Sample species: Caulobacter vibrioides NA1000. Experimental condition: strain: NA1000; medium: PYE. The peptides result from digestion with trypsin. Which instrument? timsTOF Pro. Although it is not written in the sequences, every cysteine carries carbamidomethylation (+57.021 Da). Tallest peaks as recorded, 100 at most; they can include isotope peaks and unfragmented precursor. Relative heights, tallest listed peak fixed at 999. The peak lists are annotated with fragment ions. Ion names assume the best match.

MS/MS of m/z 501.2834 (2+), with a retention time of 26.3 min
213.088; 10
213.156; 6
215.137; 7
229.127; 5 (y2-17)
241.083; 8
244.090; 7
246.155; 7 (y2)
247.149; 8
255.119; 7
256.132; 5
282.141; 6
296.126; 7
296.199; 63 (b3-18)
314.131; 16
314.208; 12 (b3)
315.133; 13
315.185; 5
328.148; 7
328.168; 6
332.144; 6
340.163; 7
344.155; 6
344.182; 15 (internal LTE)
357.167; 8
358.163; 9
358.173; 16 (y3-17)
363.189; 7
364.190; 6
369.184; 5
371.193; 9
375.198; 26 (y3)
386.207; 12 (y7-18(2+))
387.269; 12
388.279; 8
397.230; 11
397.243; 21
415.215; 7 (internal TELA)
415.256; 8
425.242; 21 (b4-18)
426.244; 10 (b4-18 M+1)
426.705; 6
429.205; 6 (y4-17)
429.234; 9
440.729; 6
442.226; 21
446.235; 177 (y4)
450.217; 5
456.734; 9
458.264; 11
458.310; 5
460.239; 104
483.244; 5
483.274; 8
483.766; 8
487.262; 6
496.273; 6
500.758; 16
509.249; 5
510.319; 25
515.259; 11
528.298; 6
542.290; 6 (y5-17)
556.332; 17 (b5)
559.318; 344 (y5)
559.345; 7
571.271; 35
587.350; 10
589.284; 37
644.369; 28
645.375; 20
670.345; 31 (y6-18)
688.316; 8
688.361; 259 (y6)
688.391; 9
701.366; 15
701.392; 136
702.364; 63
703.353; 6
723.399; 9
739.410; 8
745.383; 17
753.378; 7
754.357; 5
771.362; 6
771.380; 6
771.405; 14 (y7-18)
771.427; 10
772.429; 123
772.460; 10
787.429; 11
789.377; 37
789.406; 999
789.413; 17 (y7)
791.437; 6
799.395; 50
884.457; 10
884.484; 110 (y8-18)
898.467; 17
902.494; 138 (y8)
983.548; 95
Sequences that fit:
1) VLTELAEAR, probability 99%
Theoretical neutral mass: 1000.5553 Da; Bond coverage: 7 of 8; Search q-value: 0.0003; From protein: Shikimate kinase (aroK, B8H331); Residues whose order the peaks leave open: A8-R9
Likely co-fragmented peptide: DLAGGEAVIR [z=2] - y3 (387.269), y4 (458.310), y5 (587.350), y6 (644.369), y7 (701.392), y8 (772.429)